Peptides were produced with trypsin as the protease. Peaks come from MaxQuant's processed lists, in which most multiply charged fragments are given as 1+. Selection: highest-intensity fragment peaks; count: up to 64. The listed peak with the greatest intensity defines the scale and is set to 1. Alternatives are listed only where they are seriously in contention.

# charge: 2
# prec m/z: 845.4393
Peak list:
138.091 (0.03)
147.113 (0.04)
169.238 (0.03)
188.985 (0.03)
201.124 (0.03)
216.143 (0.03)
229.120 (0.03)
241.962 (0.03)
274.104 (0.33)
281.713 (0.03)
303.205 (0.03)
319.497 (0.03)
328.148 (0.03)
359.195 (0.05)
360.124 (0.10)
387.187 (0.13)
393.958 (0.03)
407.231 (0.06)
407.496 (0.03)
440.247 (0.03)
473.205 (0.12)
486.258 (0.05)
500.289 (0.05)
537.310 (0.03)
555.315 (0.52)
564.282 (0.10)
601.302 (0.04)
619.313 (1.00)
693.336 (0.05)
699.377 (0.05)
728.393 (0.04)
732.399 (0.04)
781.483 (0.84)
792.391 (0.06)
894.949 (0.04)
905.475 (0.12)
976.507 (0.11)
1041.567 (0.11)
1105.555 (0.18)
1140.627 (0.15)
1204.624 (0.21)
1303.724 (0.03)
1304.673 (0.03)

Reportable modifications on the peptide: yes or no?
Yes, report oxidation on M13.

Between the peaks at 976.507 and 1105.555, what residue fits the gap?
It works out to 129.048, which fits glutamate (E) (residue mass 129.043).

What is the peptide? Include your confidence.
SADLVVEAIVENM(ox)GVK - 0.99

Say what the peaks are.
147.113 y1 | 303.205 y3 | 564.282 y5 | 792.391 y7 | 905.475 y8 | 976.507 y9 | 1105.555 y10 | 1204.624 y11 | 274.104 b3 | 387.187 b4 | 486.258 b5 | 728.393 y7-CH4SO | 1140.627 y11-CH4SO | 359.195 a4